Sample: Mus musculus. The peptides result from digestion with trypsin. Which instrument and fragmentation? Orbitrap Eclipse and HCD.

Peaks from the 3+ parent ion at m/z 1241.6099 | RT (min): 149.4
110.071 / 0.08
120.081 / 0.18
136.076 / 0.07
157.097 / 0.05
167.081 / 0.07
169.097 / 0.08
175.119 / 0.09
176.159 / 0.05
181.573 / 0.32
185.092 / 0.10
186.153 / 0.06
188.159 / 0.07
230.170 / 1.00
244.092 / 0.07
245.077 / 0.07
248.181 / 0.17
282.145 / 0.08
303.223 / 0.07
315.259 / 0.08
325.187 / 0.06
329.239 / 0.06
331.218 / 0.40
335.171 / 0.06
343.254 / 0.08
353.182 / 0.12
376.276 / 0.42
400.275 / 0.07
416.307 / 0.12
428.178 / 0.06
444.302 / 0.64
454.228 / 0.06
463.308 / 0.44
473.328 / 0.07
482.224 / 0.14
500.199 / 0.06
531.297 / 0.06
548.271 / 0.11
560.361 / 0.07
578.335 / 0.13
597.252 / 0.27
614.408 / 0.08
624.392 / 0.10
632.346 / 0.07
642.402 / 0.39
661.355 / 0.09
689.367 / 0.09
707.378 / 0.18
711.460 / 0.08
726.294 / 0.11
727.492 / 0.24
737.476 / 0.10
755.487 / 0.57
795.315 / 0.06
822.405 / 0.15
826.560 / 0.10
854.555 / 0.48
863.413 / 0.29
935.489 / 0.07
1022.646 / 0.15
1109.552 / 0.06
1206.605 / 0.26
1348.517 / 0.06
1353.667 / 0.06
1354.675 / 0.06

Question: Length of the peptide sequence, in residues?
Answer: Residue count: 31.

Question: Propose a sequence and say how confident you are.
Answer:
- (+229.16)-TLPTLVPAPPSAEDESAFSDDFPSSLDEDSK(+229.16) | 99%

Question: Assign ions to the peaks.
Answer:
  120.08 imm. F
  157.10 int. PS-CO
  167.08 int. PS-H2O
  169.10 int. PA
  185.09 int. PS
  230.17 intact tag
  245.08 int. ED
  282.15 int. PPS
  303.22 a1+
  331.22 b1+
  353.18 int. APPS
  376.28 y1+
  416.31 a2+
  444.30 b2+
  463.31 y2+
  482.22 int. PPSAE
  500.20 int. PSAED
  578.34 y3+
  597.25 int. PPSAED
  614.41 a4+
  624.39 b4-H2O+
  642.40 b4+
  689.37 y4-H2O+
  707.38 y4+
  727.49 a5+
  737.48 b5-H2O+
  755.49 b5+
  822.41 y5+
  826.56 a6+
  854.56 b6+
  935.49 y6+
  1022.65 b8+
  1109.55 y8+
  1206.61 y9+
  1353.67 y10+
  1354.68 y10+ iso1

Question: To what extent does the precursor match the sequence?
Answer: Against the calculated m/z of 1241.6119, the error is -1.6 ppm.